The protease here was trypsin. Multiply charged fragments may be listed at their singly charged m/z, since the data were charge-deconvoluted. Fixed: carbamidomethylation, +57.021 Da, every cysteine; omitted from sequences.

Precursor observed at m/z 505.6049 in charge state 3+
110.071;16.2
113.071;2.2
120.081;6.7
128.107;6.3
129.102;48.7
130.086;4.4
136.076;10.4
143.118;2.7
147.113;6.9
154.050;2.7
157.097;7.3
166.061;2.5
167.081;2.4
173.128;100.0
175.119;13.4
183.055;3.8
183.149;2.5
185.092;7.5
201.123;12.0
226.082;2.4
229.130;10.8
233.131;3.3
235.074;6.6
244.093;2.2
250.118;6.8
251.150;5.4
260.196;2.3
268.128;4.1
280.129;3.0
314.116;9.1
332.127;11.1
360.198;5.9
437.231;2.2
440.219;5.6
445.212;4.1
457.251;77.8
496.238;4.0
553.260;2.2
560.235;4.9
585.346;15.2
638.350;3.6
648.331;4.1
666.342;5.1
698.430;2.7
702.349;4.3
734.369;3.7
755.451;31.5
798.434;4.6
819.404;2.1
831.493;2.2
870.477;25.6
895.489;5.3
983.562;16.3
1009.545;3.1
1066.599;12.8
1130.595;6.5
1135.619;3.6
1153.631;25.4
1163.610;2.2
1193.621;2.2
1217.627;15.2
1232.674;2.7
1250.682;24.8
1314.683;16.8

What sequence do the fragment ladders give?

The precursor sits at m/z 505.6049 with charge 3+, so the neutral mass is 1513.793 Da.

In the y series, reading runs from the C-terminus and begins at water plus a proton (19.018):
y1 175.119: +156.101 = R
y3 360.198: +185.079 = tentatively A + N, or G + Q, order unknown
y4 457.251: +97.053 = P
y5 585.346: +128.095 = K
y6 698.430: +113.084 = L/I
y7 755.451: +57.021 = G
y8 870.477: +115.026 = D
y9 983.562: +113.085 = L/I
y10 1130.595: +147.033 = M(+15.99)
y11 1217.627: +87.032 = S
y12 1314.683: +97.056 = P
From the last y ion up to MH+: 200.12 = tentatively L/I + S, or T + V, order unknown

Result: {200.12}PSM[+15.9949]LDGLKP{185.079}R, incomplete where a mass is shown. Each L may be isoleucine.

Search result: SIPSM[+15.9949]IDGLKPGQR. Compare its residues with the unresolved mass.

SI accounts for the 200.12 gap (calc. 200.116).
GQ accounts for the 185.079 gap (calc. 185.080).
Its calculated mass is 1513.792 Da, and the precursor gives 1513.793.

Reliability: near certain
Marked peaks: {"175.12": "y1", "360.20": "y3", "457.25": "y4", "229.13": "y4(2+)", "585.35": "y5", "698.43": "y6", "755.45": "y7", "870.48": "y8", "983.56": "y9", "1130.60": "y10", "1217.63": "y11", "1314.68": "y12", "201.12": "b2", "440.22": "y4-NH3", "1066.60": "y10-CH4SO", "1153.63": "y11-CH4SO", "1250.68": "y12-CH4SO", "173.13": "a2", "157.10": "int PS-CO", "167.08": "int PS-H2O", "185.09": "int PS", "235.07": "int SM[+15.9949]", "314.12": "int PSM[+15.9949]-H2O", "332.13": "int PSM[+15.9949]", "445.21": "int IPSM[+15.9949]", "560.24": "int PSM[+15.9949]ID"}